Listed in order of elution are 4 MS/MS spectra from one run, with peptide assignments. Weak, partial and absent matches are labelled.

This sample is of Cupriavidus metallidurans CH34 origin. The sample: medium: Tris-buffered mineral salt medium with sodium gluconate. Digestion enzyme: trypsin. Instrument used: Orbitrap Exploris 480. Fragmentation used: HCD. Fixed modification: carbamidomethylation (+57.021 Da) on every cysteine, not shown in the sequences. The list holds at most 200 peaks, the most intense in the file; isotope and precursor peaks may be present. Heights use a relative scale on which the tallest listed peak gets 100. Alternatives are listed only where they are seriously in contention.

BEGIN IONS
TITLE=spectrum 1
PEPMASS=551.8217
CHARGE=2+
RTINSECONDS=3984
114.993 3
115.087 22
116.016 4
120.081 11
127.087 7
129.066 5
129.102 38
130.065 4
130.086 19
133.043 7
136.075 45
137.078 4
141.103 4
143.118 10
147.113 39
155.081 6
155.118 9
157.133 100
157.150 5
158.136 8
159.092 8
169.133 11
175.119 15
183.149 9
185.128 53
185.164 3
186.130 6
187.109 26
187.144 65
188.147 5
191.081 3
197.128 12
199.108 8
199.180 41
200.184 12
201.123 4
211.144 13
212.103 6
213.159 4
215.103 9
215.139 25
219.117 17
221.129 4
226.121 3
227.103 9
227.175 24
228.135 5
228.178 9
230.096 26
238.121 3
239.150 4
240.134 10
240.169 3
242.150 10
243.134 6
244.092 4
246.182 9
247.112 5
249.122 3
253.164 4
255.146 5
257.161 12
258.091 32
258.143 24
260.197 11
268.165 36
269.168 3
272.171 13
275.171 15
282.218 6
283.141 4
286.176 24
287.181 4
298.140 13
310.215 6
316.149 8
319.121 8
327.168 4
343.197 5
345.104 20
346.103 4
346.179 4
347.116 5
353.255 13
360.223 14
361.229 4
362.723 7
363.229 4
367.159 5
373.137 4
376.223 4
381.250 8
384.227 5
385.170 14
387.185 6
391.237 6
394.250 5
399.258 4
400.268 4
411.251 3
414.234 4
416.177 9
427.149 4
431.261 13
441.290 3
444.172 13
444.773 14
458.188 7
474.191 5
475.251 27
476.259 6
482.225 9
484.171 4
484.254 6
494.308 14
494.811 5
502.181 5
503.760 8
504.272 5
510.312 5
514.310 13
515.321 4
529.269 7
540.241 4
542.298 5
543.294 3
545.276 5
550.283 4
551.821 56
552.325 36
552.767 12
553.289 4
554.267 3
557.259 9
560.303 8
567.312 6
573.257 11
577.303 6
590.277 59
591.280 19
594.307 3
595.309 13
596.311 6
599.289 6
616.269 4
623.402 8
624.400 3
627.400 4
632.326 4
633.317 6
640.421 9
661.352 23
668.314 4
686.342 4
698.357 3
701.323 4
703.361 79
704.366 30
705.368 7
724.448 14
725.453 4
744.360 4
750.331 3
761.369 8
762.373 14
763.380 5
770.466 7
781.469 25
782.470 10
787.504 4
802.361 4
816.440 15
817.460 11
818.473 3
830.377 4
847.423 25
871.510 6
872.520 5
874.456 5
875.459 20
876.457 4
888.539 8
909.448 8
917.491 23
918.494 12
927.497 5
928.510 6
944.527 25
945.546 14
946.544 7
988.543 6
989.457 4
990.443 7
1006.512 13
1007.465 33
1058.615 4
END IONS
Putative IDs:
1. DVTFLVRPR [75%]
Peaks accounted for: 120.081 (imm. F), 175.119 (y1+), 187.109 (a2+), 215.103 (b2+), 255.146 (y2-NH3+), 272.171 (y2+), 298.140 (b3-H2O+), 316.149 (b3+), 394.250 (y6++), 411.251 (y3-NH3+), 444.773 (y7++), 494.308 (y8++), 494.811 (y8++ iso1), 510.312 (y4-NH3+), 551.821 (precursor++), 552.325 (precursor++ iso1), 623.402 (y5-NH3+), 624.400 (y5-NH3+ iso1), 640.421 (y5+), 770.466 (y6-NH3+), 871.510 (y7-NH3+), 872.520 (y7-NH3+ iso1), 888.539 (y7+)
Further peaks fit a co-eluting peptide: M(+15.99)VVGFPPGGPVDTHAR/3 at m/z 551.61, with 247.112 (b2+), 346.179 (b3+), 599.289 (y5+), 698.357 (y6+), 909.448 (y9+)

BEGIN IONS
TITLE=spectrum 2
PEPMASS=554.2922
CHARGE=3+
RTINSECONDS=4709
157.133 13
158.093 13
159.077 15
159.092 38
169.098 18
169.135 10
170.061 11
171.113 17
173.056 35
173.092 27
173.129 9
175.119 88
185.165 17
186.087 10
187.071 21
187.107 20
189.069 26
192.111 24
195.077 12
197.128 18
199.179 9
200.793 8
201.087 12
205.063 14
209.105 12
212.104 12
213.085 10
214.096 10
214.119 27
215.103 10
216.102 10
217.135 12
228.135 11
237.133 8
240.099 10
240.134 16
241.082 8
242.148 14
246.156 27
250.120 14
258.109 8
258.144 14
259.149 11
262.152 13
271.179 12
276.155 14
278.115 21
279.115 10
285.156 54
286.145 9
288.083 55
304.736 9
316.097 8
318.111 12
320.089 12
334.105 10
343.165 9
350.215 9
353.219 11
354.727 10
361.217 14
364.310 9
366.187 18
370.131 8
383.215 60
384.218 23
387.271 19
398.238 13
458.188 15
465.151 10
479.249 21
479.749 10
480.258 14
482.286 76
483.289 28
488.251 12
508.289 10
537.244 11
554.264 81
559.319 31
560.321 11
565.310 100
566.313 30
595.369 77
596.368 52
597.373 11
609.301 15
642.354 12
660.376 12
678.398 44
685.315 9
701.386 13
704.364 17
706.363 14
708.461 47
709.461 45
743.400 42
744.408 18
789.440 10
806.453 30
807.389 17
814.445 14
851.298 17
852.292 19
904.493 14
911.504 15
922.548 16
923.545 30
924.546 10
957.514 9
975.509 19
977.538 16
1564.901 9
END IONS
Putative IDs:
1. VNAIAEQEQLGFVSR [99%]
Monoisotopic mass: 1659.8580 Da
Intensity explained: 20%
Organism: Cupriavidus metallidurans
Peaks accounted for: 158.093 (y1-NH3+), 175.119 (y1+), 214.119 (b2+), 262.152 (y2+), 285.156 (b3+), 361.217 (y3+), 398.238 (b4+), 458.188 (internal AEQE), 508.289 (y4+), 565.310 (y5+), 566.313 (y5+ iso1), 678.398 (y6+), 806.453 (y7+)
Further peaks fit a co-eluting peptide: MGEM(+15.99)GDVDVLLVHAR/3 at m/z 553.27, with 189.069 (b2+), 246.156 (y2+), 318.111 (b3+), 383.215 (y3+), 465.151 (b4+), 482.286 (y4+), 595.369 (y5+), 851.298 (b8+), 922.548 (y8+)

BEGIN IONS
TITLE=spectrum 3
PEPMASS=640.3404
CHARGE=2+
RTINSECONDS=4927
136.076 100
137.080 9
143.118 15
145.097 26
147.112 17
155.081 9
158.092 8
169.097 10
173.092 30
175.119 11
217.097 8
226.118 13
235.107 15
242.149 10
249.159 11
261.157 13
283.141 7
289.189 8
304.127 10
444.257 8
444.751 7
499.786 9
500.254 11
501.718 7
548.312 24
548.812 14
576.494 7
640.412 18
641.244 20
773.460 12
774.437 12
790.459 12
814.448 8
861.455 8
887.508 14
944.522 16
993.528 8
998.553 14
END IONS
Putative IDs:
1. TAYGPMSALVAAK [90%]
Monoisotopic mass: 1278.6642 Da
Intensity explained: 51%
Organism: Cupriavidus metallidurans
Peaks accounted for: 136.076 (imm. Y), 137.080 (imm. Y iso1), 145.097 (a2+), 147.112 (y1+), 155.081 (b2-H2O+), 173.092 (b2+), 235.107 (internal AY), 242.149 (internal VAA), 289.189 (y3+), 444.257 (y9++), 500.254 (internal PMSAL), 790.459 (y8+), 887.508 (y9+), 944.522 (y10+)

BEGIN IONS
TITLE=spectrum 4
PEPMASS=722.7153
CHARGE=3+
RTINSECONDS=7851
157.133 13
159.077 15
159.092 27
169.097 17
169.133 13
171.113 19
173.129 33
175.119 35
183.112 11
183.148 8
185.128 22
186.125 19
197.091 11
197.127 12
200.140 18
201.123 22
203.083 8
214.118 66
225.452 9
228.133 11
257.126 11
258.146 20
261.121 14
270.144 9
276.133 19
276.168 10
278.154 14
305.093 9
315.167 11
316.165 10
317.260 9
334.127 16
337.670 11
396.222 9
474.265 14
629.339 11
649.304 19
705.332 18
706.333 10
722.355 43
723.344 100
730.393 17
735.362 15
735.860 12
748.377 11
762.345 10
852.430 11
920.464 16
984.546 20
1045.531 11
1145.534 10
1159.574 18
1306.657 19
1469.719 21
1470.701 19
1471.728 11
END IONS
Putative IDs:
1. VNLSIGIYFDDEGRLPVMK [90%]
Monoisotopic mass: 2165.1191 Da
Intensity explained: 27%
Organism: Cupriavidus metallidurans
Peaks accounted for: 186.125 (a2+), 197.091 (b2-NH3+), 214.118 (b2+), 258.146 (internal SIG), 278.154 (y2+), 315.167 (internal NLS), 396.222 (b4-H2O+), 474.265 (y4+), 735.362 (y12++), 735.860 (y12++ iso1), 920.464 (y16++), 1159.574 (y10+), 1306.657 (y11+), 1469.719 (y12+)